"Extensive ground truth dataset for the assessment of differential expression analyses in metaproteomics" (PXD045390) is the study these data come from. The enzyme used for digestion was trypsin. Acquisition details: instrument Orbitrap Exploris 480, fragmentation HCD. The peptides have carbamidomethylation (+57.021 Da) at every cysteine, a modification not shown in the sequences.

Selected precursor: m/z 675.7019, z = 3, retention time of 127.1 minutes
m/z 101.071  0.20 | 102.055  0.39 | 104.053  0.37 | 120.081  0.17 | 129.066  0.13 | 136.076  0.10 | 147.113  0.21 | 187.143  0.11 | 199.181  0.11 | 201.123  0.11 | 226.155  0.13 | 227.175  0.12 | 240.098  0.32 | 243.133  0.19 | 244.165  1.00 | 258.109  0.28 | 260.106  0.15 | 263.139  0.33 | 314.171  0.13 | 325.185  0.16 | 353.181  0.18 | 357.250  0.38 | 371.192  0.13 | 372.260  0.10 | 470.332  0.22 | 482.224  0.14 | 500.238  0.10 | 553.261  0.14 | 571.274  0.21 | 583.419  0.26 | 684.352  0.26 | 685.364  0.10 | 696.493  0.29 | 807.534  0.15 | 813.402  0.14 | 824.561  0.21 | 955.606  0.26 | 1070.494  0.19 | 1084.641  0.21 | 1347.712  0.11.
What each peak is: 101.071 Q immonium, 102.055 a1, 104.053 M immonium, 147.113 y1, 199.181 internal IL-CO, 226.155 y2-H2O, 227.175 internal IL, 240.098 b2-H2O, 243.133 internal IE, 244.165 y2, 258.109 b2, 260.106 internal MQ, 314.171 internal IEA, 353.181 b3-H2O, 357.250 y3, 371.192 b3, 470.332 y4, 482.224 b4-H2O, 500.238 b4, 553.261 b5-H2O, 571.274 b5, 583.419 y5, 684.352 b6, 696.493 y6, 807.534 y7-NH3, 813.402 b7, 824.561 y7, 955.606 y8, 1070.494 b9, 1084.641 y9
Candidate peptides:
1. EQIEALEQEMQILLLPK - high, 99%
Chemical formula: C90H153N21O29S; Calculated monoisotopic mass: 2024.0864 Da; Precursor mass error: -1.2 ppm; Bond coverage: 15 of 16; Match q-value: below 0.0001; Precursor neutral mass: 2024.084 Da; Order taken from the database: E1-Q2